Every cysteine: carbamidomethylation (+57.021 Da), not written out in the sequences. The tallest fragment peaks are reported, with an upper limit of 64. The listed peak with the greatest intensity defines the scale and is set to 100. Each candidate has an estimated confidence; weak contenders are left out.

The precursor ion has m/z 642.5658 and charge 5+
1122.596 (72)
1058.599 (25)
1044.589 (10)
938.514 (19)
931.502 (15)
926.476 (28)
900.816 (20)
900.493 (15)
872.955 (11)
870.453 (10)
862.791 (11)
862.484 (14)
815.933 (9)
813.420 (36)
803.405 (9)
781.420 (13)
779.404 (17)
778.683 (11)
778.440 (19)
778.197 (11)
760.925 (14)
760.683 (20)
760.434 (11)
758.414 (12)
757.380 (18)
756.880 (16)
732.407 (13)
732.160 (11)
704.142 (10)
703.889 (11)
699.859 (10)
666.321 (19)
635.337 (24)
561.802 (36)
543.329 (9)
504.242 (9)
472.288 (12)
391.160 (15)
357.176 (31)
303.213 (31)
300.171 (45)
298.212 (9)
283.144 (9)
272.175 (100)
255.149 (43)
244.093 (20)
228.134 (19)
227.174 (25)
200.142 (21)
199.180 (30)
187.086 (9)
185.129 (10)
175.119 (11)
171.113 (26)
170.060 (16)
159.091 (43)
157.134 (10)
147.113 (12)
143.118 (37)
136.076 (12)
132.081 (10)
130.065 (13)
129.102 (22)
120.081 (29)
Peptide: VALLLLEKEVLDKNDMVQLLGPRPFTEK
Match probability: 90%
Modifications: none | Monoisotopic mass: 3207.7941 Da | Organism: Mus musculus | Residues whose order the peaks leave open: V1-A2, E7-K13, M16-L19, G21-E27
Assigned peaks: a2 143.12 | F immonium 120.08 | b2 171.11 | y1-H2O 129.10 | y8 931.50 | y23^3 900.49 | y13^2 758.41 | y1 147.11 | y15^2 872.96 | y22^3 862.79 | y9 1044.59 | y14^2 815.93

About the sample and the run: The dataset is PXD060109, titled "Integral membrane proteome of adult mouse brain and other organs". This one is from Mus musculus. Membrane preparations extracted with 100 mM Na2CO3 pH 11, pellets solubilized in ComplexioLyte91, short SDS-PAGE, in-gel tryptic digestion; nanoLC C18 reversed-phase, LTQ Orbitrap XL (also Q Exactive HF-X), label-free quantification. Sample details: genotype: wild type; material: forebrain; extract: integral membrane fraction (carbonate-extracted); time: adult. For digestion, trypsin was used.